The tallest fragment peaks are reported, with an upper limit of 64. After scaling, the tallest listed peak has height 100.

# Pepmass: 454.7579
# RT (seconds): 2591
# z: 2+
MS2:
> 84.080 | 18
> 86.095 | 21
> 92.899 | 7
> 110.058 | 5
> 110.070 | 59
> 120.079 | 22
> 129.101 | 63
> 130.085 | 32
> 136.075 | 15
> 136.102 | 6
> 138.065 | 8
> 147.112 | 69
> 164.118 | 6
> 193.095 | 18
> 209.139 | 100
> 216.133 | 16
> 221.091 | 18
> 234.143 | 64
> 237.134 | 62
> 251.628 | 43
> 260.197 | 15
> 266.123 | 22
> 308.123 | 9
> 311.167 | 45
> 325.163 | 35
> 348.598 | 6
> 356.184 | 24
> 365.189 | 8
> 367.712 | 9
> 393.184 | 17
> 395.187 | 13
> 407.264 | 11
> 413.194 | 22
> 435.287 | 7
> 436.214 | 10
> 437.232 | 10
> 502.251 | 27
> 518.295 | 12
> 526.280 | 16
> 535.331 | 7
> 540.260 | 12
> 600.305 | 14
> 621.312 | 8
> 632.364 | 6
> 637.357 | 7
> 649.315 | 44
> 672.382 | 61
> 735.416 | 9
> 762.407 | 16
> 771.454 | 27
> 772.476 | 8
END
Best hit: HVHQFIK [99%]
PTMs: none
Theoretical neutral mass: 907.5028 Da
Intensity explained: 70%
Cleavages seen: 6 of 6
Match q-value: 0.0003
Measured neutral mass: 907.501 Da
Order not fixed by the main ion series: none
Explained peaks: 84.080 [immonium K-17], 86.095 [immonium L/I], 110.070 [immonium H], 120.079 [immonium F], 129.101 [y1-18], 130.085 [y1-17], 147.112 [y1], 209.139 [a2], 237.134 [b2], 251.628 [b4^2+], 260.197 [y2], 266.123 [internal HQ], 325.163 [b5^2+], 356.184 [b3-18], 365.189 [internal VHQ], 407.264 [y3], 413.194 [internal HQF], 502.251 [b4], 518.295 [y4-17], 526.280 [internal HQFI], 535.331 [y4], 649.315 [b5], 672.382 [y5], 762.407 [b6], 771.454 [y6]

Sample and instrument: Sample details: organism: Saccharomyces cerevisiae. Proteins were cut into peptides with trypsin. The peptide ions were fragmented by HCD.